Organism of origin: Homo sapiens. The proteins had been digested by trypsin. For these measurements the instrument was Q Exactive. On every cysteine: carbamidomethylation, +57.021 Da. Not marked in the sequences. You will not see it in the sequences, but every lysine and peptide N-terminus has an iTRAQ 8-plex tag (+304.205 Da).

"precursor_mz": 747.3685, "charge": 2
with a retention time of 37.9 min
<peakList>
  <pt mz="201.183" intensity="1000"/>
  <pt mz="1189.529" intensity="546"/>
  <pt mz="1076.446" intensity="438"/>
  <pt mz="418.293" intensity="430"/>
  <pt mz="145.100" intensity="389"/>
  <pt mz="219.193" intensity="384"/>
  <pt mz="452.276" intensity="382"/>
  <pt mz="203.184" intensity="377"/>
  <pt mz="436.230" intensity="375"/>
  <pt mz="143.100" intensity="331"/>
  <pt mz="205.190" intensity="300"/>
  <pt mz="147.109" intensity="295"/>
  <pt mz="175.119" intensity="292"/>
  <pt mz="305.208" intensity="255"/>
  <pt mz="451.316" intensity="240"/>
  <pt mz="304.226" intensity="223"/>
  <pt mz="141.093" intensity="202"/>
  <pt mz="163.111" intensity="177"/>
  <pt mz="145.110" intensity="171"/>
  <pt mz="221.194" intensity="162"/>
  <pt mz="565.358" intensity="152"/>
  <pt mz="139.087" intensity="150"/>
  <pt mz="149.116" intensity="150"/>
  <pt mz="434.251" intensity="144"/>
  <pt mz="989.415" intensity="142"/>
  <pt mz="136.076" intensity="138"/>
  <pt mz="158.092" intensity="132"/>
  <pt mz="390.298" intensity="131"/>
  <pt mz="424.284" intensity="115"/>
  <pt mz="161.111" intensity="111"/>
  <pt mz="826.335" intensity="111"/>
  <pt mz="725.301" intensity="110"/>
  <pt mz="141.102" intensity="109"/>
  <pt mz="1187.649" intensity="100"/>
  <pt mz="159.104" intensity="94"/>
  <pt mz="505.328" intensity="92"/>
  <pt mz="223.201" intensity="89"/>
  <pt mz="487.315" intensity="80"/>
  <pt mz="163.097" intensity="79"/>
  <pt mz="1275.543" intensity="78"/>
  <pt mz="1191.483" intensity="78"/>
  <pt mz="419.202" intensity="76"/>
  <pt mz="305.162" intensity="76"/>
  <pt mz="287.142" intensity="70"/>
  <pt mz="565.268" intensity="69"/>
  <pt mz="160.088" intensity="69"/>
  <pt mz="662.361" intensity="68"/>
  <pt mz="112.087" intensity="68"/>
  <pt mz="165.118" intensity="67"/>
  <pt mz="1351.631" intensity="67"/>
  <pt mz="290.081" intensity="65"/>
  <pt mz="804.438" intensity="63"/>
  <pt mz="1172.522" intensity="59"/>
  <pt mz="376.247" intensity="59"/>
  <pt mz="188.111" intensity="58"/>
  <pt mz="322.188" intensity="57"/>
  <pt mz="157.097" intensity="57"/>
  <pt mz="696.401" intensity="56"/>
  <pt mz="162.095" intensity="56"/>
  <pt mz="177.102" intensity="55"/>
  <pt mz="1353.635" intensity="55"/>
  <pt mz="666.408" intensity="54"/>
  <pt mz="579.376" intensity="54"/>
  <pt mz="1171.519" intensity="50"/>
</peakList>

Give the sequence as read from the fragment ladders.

Given a precursor m/z of 747.3685 and a charge of 2+, the neutral mass equals 1492.722 Da.

y series, C-terminal end first, starting from the mass of water plus a proton (19.018):
y1 175.119: +156.101 = R
y2 322.188: +147.069 = F
y 436.230: +114.042 = tentatively N, or G + G
y 565.268: +129.038 = E
y 725.301: +160.033 = C(+57.02)
y 989.415: +264.114 = a mass that would fit T + Y
y 1076.446: +87.031 = S
Beyond the last y ion, up to the whole peptide (MH+): 417.28 = L/I with the terminal +304.21

We read the b series from the N-terminus, starting from a proton (1.007):
b1 418.293: +417.286 = L/I with the terminal +304.21
b2 505.328: +87.035 = S

Together the steps give LS[264.114 Da]CE[114.042 Da]FR, with each open stretch written as its mass. L = Leu or Ile.

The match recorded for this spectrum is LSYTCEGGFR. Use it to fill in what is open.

264.114 = YT (calculated 264.111)
114.042 = GG (calculated 114.043)
The peptide's calculated mass is 1492.729 Da.

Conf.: 0.99
Annotated peaks: 175.119 -> y1; 322.188 -> y2; 436.230 -> y4; 565.268 -> y5; 725.301 -> y6; 989.415 -> y8; 1076.446 -> y9; 418.293 -> b1; 505.328 -> b2; 158.092 -> y1-NH3; 305.162 -> y2-NH3; 419.202 -> y4-NH3; 487.315 -> b2-H2O; 390.298 -> a1; 112.087 -> immonium R-NH3; 136.076 -> immonium Y